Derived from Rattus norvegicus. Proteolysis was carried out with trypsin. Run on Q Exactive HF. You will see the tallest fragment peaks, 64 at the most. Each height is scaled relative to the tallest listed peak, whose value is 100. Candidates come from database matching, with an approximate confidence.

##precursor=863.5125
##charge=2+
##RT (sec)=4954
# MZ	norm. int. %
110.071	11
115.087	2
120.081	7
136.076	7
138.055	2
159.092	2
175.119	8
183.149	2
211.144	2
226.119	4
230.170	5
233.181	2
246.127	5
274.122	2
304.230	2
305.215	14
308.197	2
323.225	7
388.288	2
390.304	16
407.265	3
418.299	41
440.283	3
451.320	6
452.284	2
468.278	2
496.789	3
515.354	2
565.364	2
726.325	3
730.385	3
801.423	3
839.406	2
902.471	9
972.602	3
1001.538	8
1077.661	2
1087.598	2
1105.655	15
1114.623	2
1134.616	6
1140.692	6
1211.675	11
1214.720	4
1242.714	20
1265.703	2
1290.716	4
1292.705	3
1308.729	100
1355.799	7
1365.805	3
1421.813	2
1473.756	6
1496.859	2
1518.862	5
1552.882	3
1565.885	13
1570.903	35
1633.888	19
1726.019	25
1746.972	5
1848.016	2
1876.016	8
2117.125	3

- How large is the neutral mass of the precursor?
  Result 1725.010 Da; calc: (m/z − 1.00728) × 2.

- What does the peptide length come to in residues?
  Its length is 15 residues.

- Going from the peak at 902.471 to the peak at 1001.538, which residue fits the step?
  The observed gap, 99.067, agrees with the residue mass of valine (V), 99.068.

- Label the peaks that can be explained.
  175.119 → y1 +R
730.385 → y8
801.423 → y9 +A
902.471 → y10 +T
1001.538 → y11 +V
1114.623 → y12 +I
1211.675 → y13 +P
1308.729 → y14 +P
418.299 → b1 +(+304.21)-L
515.354 → b2 +P
1290.716 → y14-H2O
390.304 → a1
1726.019 → prec
183.149 → internal PI-CO
211.144 → internal PI
308.197 → internal PPI
407.265 → internal PPIV
305.215 → cleaved tag

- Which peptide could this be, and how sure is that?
  (+304.21)-LPPIVTAGAAAGLDR
Probability correct: 99%

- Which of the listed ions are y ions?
  y1, y8, y9, y10, y11, y12, y13 and y14.

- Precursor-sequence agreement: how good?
  The expected m/z is 863.5128, making the error -0.3 ppm.